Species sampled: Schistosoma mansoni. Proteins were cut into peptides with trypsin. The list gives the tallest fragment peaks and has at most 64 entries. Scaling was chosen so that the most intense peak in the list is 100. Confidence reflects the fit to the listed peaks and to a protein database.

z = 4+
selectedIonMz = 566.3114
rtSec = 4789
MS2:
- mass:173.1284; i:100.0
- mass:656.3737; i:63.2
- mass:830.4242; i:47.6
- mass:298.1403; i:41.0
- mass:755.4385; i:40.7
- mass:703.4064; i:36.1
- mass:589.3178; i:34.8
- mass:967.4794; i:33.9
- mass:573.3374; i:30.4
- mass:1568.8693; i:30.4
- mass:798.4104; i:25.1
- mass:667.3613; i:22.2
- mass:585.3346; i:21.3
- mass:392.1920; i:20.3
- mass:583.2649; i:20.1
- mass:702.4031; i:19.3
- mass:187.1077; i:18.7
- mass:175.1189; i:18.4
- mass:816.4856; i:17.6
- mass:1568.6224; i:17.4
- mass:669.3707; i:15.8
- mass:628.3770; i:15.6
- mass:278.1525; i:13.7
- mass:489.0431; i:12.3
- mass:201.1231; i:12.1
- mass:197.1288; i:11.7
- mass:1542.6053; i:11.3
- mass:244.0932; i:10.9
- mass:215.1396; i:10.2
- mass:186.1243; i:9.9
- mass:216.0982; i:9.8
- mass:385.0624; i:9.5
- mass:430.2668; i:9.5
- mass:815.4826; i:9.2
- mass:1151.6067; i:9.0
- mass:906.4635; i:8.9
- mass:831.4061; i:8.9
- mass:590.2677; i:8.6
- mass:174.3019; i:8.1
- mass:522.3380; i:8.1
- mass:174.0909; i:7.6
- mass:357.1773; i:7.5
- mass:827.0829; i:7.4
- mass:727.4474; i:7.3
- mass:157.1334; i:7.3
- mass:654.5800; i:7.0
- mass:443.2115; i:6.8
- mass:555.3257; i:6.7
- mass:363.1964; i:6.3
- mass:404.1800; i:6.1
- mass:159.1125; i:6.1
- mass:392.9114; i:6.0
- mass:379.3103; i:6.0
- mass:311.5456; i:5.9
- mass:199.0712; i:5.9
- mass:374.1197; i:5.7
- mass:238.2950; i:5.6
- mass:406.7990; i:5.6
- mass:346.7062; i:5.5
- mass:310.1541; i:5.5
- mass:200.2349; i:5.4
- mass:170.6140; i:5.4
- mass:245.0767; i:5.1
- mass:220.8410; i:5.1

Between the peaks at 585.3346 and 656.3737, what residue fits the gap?
The residue mass of alanine (A) is 71.0371, which matches the gap of 71.0391.

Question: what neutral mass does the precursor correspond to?
The value is 2261.216 Da, the product of (m/z − 1.00728) and 4.

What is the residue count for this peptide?
19 residues.

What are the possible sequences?
1) SILRDAVNELALHYFNKMK - 90%

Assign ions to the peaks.
278.15: y2, 667.36: y5, 830.42: y6, 967.48: y7, 1151.61: y9, 201.12: b2, 585.33: b5, 656.37: b6, 755.44: b7, 173.13: a2, 628.38: a6, 727.45: a7, 357.18: int NEL